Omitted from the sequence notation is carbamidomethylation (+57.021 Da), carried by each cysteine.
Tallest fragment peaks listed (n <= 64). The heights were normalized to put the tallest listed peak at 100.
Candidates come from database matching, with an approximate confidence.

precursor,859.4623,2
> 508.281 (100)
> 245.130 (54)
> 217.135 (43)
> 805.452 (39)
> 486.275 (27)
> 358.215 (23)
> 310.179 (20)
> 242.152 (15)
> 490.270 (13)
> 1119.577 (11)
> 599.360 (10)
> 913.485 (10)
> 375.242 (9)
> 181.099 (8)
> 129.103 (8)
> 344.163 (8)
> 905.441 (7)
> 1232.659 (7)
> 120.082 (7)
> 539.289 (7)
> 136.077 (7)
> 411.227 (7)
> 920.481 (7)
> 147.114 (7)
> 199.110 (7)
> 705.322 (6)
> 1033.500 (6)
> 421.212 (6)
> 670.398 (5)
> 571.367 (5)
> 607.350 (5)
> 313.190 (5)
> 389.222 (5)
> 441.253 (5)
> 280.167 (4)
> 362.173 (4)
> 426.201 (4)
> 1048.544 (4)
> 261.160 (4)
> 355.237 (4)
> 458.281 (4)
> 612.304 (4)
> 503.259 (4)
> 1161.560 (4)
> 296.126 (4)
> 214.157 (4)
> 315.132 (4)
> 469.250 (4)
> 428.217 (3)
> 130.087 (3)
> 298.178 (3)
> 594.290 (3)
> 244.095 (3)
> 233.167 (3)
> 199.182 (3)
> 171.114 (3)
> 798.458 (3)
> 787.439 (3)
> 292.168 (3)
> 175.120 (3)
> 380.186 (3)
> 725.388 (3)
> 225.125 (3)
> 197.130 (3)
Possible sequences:
1) PFLQLAQDPTVPTYK: 99%
Modifications: none | Molecular formula: C81H124N18O23 | Calculated monoisotopic mass: 1716.9087 Da | Share of listed intensity explained: 87% | Cleavages seen: 12 of 14 | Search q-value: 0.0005 | Species: Homo sapiens | Order not shown by the fragments: P1-F2, P9-T10
Interpreted peaks: 147.114 y1 | 310.179 y2 | 411.227 y3 | 508.281 y4 | 607.350 y5 | 805.452 y7 | 920.481 y8 | 1048.544 y9 | 1119.577 y10 | 1232.659 y11 | 245.130 b2 | 358.215 b3 | 486.275 b4 | 599.360 b5 | 670.398 b6 | 798.458 b7 | 913.485 b8 | 129.103 y1-H2O | 130.087 y1-NH3 | 292.168 y2-H2O | 490.270 y4-H2O | 787.439 y7-H2O | 469.250 b4-NH3 | 217.135 a2 | 458.281 a4 | 571.367 a5 | 171.114 int. PT-CO | 181.099 int. PT-H2O | 197.130 int. VP | 199.110 int. PT | 214.157 int. LQ-CO | 233.167 int. FL-CO | 242.152 int. LQ | 244.095 int. QD | 261.160 int. FL | 280.167 int. PTV-H2O | 298.178 int. PTV | 313.190 int. QLA | 315.132 int. AQD | 344.163 int. PTY-H2O | 355.237 int. LQL | 362.173 int. PTY | 389.222 int. FLQ | 428.217 int. LAQD | 120.082 imm(F) | 136.077 imm(Y)

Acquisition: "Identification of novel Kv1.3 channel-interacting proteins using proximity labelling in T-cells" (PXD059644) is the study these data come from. The material is from Homo sapiens. Experimental condition: strain: Jurkat clone E6-1; material: cells; medium: RPMI-1640 with 10% FBS. The protease used was trypsin. Data acquired on Q Exactive. Processing: isotope clusters collapsed and converted to charge 1; other peaks left as measured.